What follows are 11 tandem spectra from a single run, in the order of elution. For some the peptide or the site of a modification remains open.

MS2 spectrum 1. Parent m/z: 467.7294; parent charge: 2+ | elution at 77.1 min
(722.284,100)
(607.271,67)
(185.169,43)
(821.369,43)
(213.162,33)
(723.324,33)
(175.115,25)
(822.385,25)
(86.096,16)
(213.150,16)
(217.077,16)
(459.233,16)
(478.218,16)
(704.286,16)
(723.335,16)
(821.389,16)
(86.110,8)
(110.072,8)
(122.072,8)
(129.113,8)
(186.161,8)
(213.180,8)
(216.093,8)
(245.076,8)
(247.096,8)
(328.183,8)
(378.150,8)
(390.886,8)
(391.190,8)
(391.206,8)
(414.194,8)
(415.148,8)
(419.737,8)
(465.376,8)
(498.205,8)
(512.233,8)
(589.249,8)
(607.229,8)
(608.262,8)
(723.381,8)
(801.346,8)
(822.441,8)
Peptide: LVDESTDR
Confidence: 0.99
Theoretical neutral mass: 933.4403 Da | Explained intensity: 62% | Cleavages seen: 6 of 7 | Measured neutral mass: 933.444 Da
Ion assignments:
- 86.096: Imm-L/I
- 129.113: Imm-R
- 175.115: y1
- 185.169: a2
- 213.162: b2
- 217.077: int(ES)
- 245.076: int(DE)
- 328.183: b3
- 391.190: y3
- 478.218: y4
- 589.249: y5-H2O
- 607.271: y5
- 704.286: y6-H2O
- 722.284: y6
- 821.369: y7
- 822.385: y7 iso1

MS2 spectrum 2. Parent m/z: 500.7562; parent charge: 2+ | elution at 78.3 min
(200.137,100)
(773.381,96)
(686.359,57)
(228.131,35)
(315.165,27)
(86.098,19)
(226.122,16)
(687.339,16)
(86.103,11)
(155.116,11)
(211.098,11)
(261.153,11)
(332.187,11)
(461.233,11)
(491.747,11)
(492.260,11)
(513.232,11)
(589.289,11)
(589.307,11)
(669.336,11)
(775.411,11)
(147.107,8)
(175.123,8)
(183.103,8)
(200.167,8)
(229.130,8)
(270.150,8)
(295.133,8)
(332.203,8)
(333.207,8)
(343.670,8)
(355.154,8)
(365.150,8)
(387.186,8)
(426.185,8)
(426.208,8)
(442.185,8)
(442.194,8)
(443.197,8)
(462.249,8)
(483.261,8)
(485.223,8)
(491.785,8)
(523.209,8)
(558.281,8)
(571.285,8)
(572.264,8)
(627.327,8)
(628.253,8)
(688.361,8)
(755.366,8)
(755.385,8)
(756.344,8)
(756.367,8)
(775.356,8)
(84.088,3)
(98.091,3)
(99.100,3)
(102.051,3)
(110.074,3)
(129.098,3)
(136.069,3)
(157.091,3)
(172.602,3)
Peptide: [+57.0215]-GLSPQEANK
Confidence: 0.65
Runners-up: something else, 0.35
Measured neutral mass: 999.498 Da
Ion assignments:
- 86.098: Imm-L/I
- 129.098: y1-H2O
- 147.107: y1
- 200.137: a2
- 226.122: int(PQ)
- 228.131: b2
- 261.153: y2
- 315.165: b3
- 332.187: y3
- 343.670: y6++
- 355.154: int(PQE)
- 387.186: y7++
- 442.194: int(SPQE)
- 461.233: y4
- 491.747: p-H2O++
- 492.260: p-NH3++
- 571.285: y5-H2O
- 572.264: y5-NH3
- 589.289: y5
- 669.336: b6
- 686.359: y6
- 755.366: y7-H2O
- 756.344: y7-NH3
- 773.381: y7

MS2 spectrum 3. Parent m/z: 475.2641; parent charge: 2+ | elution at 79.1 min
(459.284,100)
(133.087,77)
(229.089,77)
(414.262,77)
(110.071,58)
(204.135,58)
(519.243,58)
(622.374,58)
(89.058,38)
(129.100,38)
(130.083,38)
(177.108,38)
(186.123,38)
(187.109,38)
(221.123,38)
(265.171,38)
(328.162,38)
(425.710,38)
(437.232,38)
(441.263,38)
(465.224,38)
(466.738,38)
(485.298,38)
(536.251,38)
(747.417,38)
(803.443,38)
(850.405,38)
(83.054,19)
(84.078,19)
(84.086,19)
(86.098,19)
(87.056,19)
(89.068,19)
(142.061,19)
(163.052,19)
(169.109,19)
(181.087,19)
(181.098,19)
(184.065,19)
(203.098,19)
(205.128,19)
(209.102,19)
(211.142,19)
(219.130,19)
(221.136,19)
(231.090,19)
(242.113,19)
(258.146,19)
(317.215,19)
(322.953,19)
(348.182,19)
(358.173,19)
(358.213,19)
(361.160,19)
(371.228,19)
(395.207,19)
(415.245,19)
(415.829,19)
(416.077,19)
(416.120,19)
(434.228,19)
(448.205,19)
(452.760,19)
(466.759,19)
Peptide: [+57.0215]-GNVHAPIGK
Confidence: 0.75
Runners-up: something else, 0.25
Measured neutral mass: 948.514 Da
Ion assignments:
- 84.078: Imm-K-NH3
- 86.098: Imm-L/I
- 87.056: a1
- 110.071: Imm-H
- 129.100: y1-H2O
- 130.083: y1-NH3
- 186.123: y2-H2O
- 187.109: y2-NH3
- 204.135: y2
- 229.089: b2
- 317.215: y3
- 328.162: b3
- 414.262: y4
- 448.205: b4-NH3
- 465.224: b4
- 466.759: p-NH3++
- 485.298: y5
- 519.243: b5-NH3
- 536.251: b5
- 622.374: y6
- 803.443: b8

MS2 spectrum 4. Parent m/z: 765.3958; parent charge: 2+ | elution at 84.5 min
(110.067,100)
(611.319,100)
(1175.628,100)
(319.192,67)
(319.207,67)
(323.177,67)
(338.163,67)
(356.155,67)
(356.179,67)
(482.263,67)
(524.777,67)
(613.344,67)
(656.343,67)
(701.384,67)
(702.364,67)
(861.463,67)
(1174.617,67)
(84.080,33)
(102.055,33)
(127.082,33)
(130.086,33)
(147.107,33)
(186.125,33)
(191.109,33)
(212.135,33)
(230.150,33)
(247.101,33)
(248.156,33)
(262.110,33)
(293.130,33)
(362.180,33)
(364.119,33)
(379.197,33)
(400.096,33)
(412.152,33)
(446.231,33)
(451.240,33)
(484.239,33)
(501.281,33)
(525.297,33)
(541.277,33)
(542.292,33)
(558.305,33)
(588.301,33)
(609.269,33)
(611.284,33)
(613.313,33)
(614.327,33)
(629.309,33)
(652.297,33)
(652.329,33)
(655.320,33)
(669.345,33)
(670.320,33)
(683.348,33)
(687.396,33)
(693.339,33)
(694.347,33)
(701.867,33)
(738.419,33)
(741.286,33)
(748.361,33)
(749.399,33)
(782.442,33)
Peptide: AFHK[+57.0215]QLHEYATK
Confidence: 0.75
Runners-up: something else, 0.25
Measured neutral mass: 1528.777 Da
Ion assignments:
- 84.080: Imm-K-NH3
- 102.055: Imm-E
- 130.086: y1-NH3
- 147.107: y1
- 230.150: y2-H2O
- 248.156: y2
- 319.192: y3
- 338.163: b3-H2O
- 356.179: b3
- 451.240: b7-H2O++
- 482.263: y4
- 524.777: b8++
- 541.277: b4
- 611.319: y5
- 652.329: b5-NH3
- 656.343: y10++
- 669.345: b5
- 683.348: b11-H2O++
- 748.361: y6
- 782.442: b6
- 861.463: y7
- 1174.617: y9

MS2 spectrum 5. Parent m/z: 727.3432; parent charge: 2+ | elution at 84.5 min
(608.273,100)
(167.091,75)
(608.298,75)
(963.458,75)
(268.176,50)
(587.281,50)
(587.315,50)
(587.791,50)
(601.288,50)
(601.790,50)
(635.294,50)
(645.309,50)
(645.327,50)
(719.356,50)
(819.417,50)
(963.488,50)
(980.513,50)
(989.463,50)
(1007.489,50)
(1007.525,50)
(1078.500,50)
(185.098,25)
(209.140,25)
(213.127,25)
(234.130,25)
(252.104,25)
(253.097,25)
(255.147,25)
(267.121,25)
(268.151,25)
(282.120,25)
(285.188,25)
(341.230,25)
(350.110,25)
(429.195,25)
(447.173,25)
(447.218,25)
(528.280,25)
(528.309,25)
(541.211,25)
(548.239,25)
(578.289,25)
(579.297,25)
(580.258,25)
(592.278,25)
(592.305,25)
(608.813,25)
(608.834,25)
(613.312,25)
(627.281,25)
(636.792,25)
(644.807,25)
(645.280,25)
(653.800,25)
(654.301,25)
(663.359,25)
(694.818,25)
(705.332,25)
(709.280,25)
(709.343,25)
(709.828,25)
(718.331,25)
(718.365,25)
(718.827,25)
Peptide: KRENYQSTH[+57.0215]SF
Confidence: 0.90
Theoretical neutral mass: 1452.6746 Da | Explained intensity: 24% | Cleavages seen: 6 of 10 | Protein match: Hydrogenase/urease maturation factor HypB (hypB, O25560) | Measured neutral mass: 1452.672 Da
Ion assignments:
- 268.176: b2-NH3
- 429.195: y3-H2O
- 528.280: b4
- 548.239: y4
- 592.278: b9-H2O++
- 601.288: b9++
- 601.790: b9++ iso1
- 635.294: y5
- 644.807: b10++
- 654.301: y10-H2O++
- 718.331: p-H2O++
- 718.827: p-NH3++
- 819.417: b6
- 989.463: b8-H2O
- 1007.489: b8

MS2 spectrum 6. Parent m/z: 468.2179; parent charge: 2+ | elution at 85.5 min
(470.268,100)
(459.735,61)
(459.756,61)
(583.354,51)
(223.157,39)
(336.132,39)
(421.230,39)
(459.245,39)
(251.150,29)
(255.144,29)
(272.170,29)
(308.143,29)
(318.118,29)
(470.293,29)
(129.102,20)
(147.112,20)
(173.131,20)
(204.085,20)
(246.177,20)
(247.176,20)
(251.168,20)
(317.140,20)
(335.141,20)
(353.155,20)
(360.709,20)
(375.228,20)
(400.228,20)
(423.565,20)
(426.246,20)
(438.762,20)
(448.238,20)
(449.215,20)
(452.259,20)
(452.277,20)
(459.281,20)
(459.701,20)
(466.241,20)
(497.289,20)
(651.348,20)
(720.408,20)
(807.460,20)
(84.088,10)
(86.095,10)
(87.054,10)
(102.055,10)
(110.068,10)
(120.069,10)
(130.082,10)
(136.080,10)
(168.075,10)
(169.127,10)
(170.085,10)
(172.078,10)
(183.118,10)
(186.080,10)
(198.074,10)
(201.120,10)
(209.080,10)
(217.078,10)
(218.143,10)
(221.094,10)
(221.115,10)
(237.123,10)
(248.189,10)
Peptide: M[+15.9949]HFEEVK
Confidence: 0.85
Runners-up: something else, 0.15
Theoretical neutral mass: 934.4219 Da | Explained intensity: 10% | Cleavages seen: 4 of 6 | Measured neutral mass: 934.421 Da
Ion assignments:
- 102.055: Imm-E
- 129.102: y1-H2O
- 130.082: y1-NH3
- 147.112: y1
- 246.177: y2
- 375.228: y3
- 459.701: p-NH3++
- 651.348: y5

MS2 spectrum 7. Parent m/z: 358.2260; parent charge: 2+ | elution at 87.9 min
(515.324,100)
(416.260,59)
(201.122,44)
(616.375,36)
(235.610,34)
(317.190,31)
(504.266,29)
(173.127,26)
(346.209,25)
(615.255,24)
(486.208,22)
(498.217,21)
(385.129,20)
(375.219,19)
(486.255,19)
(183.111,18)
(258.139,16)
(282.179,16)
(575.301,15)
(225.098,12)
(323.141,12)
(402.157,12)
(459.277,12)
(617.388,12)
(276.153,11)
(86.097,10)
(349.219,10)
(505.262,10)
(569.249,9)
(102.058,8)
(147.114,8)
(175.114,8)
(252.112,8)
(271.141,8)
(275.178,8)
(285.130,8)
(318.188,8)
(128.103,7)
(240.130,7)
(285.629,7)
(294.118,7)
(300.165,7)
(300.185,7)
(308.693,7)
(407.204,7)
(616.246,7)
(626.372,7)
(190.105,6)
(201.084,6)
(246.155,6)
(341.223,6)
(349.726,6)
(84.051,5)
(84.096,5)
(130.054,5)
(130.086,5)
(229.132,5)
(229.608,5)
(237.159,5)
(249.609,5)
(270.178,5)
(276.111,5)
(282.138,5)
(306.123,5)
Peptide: VTVVAAR
Confidence: 0.99
Theoretical neutral mass: 714.4388 Da | Explained intensity: 46% | Cleavages seen: 6 of 6 | Protein match: Small ribosomal subunit protein uS3 (rpsC, P56010) | Measured neutral mass: 714.437 Da
Ion assignments:
- 173.127: a2
- 175.114: y1
- 183.111: b2-H2O
- 201.122: b2
- 229.132: y2-NH3
- 246.155: y2
- 270.178: int(VVA)
- 282.179: b3-H2O
- 300.165: y3-NH3
- 300.185: b3
- 308.693: y6++
- 317.190: y3
- 318.188: y3 iso1
- 349.219: p-H2O++
- 349.726: p-H2O++ iso1
- 416.260: y4
- 515.324: y5
- 616.375: y6
- 617.388: y6 iso1

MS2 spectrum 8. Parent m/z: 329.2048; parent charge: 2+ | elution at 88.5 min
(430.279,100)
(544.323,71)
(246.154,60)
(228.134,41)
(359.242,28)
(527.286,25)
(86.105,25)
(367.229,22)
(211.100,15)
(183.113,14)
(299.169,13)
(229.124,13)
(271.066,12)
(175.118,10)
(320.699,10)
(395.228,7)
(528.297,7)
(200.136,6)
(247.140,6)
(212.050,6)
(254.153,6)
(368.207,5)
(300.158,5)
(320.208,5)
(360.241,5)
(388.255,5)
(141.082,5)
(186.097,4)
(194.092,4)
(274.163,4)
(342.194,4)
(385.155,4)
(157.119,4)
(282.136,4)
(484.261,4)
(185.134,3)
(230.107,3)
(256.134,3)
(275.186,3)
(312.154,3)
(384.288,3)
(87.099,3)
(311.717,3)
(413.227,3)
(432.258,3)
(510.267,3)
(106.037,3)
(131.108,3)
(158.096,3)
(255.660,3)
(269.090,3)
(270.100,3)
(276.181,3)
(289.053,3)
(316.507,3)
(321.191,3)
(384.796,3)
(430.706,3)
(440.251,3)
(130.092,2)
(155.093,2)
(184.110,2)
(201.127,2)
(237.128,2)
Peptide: LGGAIAR
Confidence: 0.95
Theoretical neutral mass: 656.3970 Da | Explained intensity: 62% | Cleavages seen: 5 of 6 | Measured neutral mass: 656.395 Da
Ion assignments:
- 158.096: y1-NH3
- 175.118: y1
- 200.136: a3
- 228.134: b3
- 229.124: y2-NH3
- 246.154: y2
- 299.169: b4
- 320.208: p-H2O++
- 320.699: p-NH3++
- 359.242: y3
- 360.241: y3 iso1
- 430.279: y4
- 527.286: y6-NH3
- 528.297: y6-NH3 iso1
- 544.323: y6

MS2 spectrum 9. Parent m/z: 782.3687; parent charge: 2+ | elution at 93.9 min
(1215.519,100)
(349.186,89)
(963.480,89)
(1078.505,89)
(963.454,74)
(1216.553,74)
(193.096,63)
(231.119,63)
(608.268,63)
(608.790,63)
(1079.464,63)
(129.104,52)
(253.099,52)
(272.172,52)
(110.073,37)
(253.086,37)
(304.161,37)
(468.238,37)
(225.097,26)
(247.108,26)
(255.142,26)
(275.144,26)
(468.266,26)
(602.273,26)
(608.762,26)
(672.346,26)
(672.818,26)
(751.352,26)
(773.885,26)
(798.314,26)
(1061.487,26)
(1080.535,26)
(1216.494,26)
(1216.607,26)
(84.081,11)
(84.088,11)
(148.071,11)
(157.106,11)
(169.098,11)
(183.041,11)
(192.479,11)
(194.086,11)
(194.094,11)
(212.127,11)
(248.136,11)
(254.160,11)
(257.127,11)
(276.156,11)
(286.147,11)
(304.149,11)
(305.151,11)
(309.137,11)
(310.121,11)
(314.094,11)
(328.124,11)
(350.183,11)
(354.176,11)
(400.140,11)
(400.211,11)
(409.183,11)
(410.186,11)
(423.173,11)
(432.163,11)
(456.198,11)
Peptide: [+57.0215]-YKHDGGTSFNQPR
Confidence: 0.25
Runners-up: YK[+57.0215]HDGGTSFNQPR, 0.10; something else, 0.65
Too few site-determining ions to place the modification firmly.
Measured neutral mass: 1562.723 Da
Ion assignments (best match):
- 84.081: Imm-K-NH3
- 110.073: Imm-H
- 157.106: y1-H2O
- 193.096: a1
- 254.160: y2-H2O
- 255.142: y2-NH3
- 272.172: y2
- 349.186: b2
- 350.183: b2 iso1
- 468.238: b3-H2O
- 608.268: y11++
- 608.762: y11++ iso1
- 672.346: y12++
- 773.885: p-NH3++
- 963.454: y9
- 1061.487: y10-NH3
- 1078.505: y10
- 1215.519: y11

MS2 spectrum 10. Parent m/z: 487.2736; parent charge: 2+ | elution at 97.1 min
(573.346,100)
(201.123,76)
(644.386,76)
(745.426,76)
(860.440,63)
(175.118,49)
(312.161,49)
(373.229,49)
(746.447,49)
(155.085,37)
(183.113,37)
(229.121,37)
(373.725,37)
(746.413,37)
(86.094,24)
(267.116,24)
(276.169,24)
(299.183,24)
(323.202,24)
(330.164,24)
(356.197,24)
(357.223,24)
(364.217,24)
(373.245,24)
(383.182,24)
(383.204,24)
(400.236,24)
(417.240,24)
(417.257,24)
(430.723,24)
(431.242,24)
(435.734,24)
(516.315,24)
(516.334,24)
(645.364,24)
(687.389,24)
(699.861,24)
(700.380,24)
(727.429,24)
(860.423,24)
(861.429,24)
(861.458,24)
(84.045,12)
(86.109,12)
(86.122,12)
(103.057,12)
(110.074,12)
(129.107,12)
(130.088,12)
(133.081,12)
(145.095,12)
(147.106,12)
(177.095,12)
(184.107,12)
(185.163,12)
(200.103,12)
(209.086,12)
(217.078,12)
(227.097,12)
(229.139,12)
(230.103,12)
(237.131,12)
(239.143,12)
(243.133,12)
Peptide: LDTAGVNKR
Confidence: 0.99
Theoretical neutral mass: 972.5352 Da | Explained intensity: 50% | Cleavages seen: 7 of 8 | Protein match: Small ribosomal subunit protein uS12 (rpsL, P0A0X4) | Measured neutral mass: 972.533 Da
Ion assignments:
- 86.094: Imm-L/I
- 175.118: y1
- 201.123: a2
- 217.078: int(DT)
- 229.121: b2
- 312.161: b3-H2O
- 330.164: b3
- 364.217: y7-H2O++
- 373.229: y7++
- 373.725: y7++ iso1
- 383.182: b4-H2O
- 400.236: y3-NH3
- 417.257: y3
- 430.723: y8++
- 516.334: y4
- 573.346: y5
- 644.386: y6
- 727.429: y7-H2O
- 745.426: y7
- 860.440: y8
- 861.429: y8 iso1

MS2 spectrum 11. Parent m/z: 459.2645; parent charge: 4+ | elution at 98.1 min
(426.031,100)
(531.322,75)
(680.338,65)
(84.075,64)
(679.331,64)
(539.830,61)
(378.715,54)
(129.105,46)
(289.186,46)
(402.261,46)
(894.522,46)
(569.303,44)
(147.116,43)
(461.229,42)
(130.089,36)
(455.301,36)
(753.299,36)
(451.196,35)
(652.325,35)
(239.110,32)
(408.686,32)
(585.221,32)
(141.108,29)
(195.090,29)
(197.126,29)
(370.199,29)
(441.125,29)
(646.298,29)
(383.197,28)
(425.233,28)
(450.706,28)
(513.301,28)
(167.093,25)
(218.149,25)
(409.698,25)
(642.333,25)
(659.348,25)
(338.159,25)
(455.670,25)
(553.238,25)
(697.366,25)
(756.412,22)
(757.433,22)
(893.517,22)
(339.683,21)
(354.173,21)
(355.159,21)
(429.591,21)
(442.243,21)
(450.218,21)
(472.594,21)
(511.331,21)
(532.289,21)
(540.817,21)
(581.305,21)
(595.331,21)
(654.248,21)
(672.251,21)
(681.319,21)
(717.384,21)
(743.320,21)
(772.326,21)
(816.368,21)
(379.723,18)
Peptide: [+57.0215]-KPVKPVKEDPQELAAK
Confidence: 0.40
Runners-up: KPVKPVK[+57.0215]EDPQELAAK, 0.05; KPVK[+57.0215]PVKEDPQELAAK, 0.05; something else, 0.50
Too few site-determining ions to place the modification firmly.
Measured neutral mass: 1833.029 Da
Ion assignments (best match):
- 129.105: y1-H2O
- 130.089: y1-NH3
- 147.116: y1
- 218.149: y2
- 289.186: y3
- 355.159: int(PQE)
- 370.199: y7-NH3++
- 378.715: y7++
- 402.261: y4
- 442.243: y12+++
- 513.301: y5-H2O
- 531.322: y5
- 539.830: b9++
- 642.333: y6-NH3
- 659.348: y6
- 756.412: y7

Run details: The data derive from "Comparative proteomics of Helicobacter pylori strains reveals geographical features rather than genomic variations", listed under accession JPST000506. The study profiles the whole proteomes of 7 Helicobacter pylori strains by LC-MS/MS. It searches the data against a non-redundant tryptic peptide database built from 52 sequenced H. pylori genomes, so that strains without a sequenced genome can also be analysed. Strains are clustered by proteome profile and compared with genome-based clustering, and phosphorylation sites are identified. Sample details: organism: Helicobacter pylori. Proteolytic enzyme: trypsin.